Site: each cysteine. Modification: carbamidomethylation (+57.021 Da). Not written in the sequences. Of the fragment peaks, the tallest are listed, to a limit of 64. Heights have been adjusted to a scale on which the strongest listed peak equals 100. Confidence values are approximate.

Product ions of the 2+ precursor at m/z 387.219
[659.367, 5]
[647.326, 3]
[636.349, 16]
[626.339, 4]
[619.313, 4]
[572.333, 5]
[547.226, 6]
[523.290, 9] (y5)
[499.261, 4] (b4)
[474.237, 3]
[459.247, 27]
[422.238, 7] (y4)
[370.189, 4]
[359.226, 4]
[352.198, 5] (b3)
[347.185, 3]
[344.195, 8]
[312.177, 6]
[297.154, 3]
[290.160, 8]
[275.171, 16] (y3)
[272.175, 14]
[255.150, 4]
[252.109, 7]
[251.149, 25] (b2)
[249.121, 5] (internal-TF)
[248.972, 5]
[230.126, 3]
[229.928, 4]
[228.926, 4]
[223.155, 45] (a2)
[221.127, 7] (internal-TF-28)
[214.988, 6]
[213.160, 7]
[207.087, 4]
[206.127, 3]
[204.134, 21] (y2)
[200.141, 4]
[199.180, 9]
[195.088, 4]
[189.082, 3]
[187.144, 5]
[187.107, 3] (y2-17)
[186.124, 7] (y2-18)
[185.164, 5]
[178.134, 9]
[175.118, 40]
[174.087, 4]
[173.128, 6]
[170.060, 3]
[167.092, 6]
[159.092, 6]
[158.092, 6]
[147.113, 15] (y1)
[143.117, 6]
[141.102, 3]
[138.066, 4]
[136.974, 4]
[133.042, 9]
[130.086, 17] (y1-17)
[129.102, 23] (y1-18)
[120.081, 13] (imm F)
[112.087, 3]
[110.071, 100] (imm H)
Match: HITFAGK
Match probability: 0.98
Modified residues: none | Neutral mass: 772.423 Da | Order not fixed by the main ion series: H1-I2

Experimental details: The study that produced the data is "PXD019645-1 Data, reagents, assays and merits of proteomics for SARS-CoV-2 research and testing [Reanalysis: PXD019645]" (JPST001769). Cell line proteomes, likely fractionated for deep coverage and in part stable isotope labelled; LC-MS/MS on Orbitrap Fusion Lumos; reprocessed with MaxQuant. Digestion: trypsin. The instrument in this experiment was Orbitrap Fusion Lumos.